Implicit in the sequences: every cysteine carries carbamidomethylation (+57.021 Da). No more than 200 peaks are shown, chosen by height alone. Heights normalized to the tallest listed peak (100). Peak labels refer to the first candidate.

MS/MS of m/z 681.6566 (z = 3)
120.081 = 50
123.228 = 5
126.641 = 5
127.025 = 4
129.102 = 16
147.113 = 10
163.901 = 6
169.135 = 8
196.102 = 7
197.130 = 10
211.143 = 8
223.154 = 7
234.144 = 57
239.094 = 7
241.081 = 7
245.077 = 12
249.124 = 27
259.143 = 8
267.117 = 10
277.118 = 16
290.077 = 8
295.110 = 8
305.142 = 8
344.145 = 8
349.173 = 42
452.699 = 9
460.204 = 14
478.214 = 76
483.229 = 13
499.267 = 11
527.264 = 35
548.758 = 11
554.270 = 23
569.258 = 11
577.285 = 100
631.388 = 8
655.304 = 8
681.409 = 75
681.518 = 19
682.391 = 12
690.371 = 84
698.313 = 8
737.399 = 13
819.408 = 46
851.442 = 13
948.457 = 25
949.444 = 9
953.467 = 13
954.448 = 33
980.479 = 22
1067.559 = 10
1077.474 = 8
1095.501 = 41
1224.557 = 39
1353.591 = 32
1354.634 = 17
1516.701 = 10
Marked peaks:
120.081 → F immonium
129.102 → y1-18
147.113 → y1
211.143 → PL internal
234.144 → y2
245.077 → ED internal
249.124 → a2
277.118 → b2
344.145 → VED internal
349.173 → y3
460.204 → y4-18
478.214 → y4
499.267 → a4
527.264 → b4
569.258 → PLNED internal
577.285 → y5
690.371 → y6
737.399 → b6
819.408 → y7
851.442 → b7
948.457 → y8
980.479 → b8
1095.501 → b9
1224.557 → b10
1353.591 → b11
1516.701 → y13
Best hit: FELHPLNEDEELVEDSK, 99%
Modified residues: none; Formula: C89H135N21O34; Intensity explained: 68%; Cleavages seen: 13 of 16; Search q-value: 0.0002; Protein's organism: Trichoplusia ni; Order not fixed by the main ion series: F1-E2, L3-H4, P5-L6

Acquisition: The study covers Spodoptera frugiperda and Trichoplusia ni. Recorded for this sample: strain: High Five; material: cells; extract: tryptic peptides, high pH reversed-phase prefractionated; method: MaxQuant Andromeda peak list, HCD FTMS. The enzyme used for digestion was trypsin. Processing: isotope clusters collapsed and converted to charge 1; other peaks left as measured.